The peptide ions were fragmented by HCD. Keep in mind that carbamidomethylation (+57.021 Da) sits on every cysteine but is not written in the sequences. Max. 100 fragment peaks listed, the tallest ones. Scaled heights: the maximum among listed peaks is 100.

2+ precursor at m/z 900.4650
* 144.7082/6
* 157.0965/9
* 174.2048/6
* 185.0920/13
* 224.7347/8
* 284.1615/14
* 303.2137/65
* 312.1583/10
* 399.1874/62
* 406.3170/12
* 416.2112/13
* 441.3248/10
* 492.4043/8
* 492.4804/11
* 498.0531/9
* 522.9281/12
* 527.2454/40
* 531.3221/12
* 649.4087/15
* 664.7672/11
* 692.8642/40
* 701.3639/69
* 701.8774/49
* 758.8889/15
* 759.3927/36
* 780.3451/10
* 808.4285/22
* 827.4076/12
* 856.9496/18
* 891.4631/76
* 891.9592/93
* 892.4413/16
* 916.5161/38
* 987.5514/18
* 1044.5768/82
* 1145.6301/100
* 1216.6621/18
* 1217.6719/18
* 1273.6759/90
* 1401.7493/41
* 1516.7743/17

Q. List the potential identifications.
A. SPVDQGATGASQGLLDRK
Match probability: 99%

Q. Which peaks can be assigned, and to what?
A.
a2	157.0965
b2	185.0920
b3	284.1615
y2	303.2137
b4	399.1874
b5	527.2454
y4	531.3221
y14-NH3++	692.8642
y14++	701.3639
y15++	758.8889
y16++	808.4285
b17++	827.4076
y17++	856.9496
prec-H2O++	891.4631
prec-NH3++	891.9592
y8	916.5161
y9	987.5514
y10	1044.5768
y11	1145.6301
y12	1216.6621
y12 M+1	1217.6719
y13	1273.6759
y14	1401.7493
y15	1516.7743

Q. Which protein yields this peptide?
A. Syndecan-1 (SDC1, P18827), residues 233 to 250.

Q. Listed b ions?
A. b2, b3, b4, b5 and b17.